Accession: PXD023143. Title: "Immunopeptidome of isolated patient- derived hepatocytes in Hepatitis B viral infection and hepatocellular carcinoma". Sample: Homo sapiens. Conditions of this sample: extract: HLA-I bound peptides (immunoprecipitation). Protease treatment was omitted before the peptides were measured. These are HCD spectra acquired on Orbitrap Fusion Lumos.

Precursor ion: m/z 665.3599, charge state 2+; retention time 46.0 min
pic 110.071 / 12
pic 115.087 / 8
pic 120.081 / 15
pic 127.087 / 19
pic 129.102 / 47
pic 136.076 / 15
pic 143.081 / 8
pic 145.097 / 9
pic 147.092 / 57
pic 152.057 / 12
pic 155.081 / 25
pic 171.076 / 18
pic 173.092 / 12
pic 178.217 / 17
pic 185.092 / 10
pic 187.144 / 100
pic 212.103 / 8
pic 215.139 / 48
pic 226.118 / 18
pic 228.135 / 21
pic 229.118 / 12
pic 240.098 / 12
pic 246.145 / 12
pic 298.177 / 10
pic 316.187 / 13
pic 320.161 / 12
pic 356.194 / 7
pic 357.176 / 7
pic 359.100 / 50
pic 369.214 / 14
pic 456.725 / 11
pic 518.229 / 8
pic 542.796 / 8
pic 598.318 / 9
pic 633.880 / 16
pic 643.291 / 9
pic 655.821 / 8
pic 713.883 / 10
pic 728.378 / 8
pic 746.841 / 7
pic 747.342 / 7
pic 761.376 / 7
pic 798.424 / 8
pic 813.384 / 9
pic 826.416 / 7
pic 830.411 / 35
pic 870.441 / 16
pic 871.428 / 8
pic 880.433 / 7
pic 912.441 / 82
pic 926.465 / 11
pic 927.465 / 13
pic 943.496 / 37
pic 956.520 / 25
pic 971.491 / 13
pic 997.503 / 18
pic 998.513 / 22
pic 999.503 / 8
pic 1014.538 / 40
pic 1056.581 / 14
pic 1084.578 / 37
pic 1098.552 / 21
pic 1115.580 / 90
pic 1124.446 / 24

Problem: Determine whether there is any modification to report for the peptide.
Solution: No, none to report.

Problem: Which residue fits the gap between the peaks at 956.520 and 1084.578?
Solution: Difference 128.058, in line with glutamine (Q) (residue mass 128.059).

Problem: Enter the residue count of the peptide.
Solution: The peptide is 12 residues long.

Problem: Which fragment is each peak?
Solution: {"y(2)": 246.145, "y(7)": 830.411, "y(8)": 943.496, "y(9)": 1014.538, "y(10)": 1115.580, "b(2)": 215.139, "b(3)": 316.187, "b(9)": 956.520, "b(10)": 1084.578, "b(10)++": 542.796, "y(2)-H2O": 228.135, "y(2)-NH3": 229.118, "y(3)-H2O": 356.194, "y(3)-NH3": 357.176, "y(7)-NH3": 813.384, "y(8)-NH3": 926.465, "y(9)-NH3": 997.503, "y(10)-NH3": 1098.552, "b(3)-H2O": 298.177, "b(4)-H2O": 369.214, "a(2)": 187.144, "a(10)": 1056.581, "internal TA-CO": 145.097, "internal TA-H2O": 155.081, "internal TA": 173.092, "y(8)-NH3 13C": 927.465, "y(9)-NH3 13C": 998.513}

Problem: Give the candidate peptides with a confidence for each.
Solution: TLTALDRGQQQV
ID confidence: 99%

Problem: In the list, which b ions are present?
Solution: b2, b3, b9 and b10.

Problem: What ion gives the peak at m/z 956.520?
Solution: The ion b(9) accounts for m/z 956.520: the first 9 residues (TLTALDRGQ), charge 1+.

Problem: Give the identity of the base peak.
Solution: What appears at m/z 187.144 is a(2), namely the first 2 residues (TL), charge 1+, minus CO.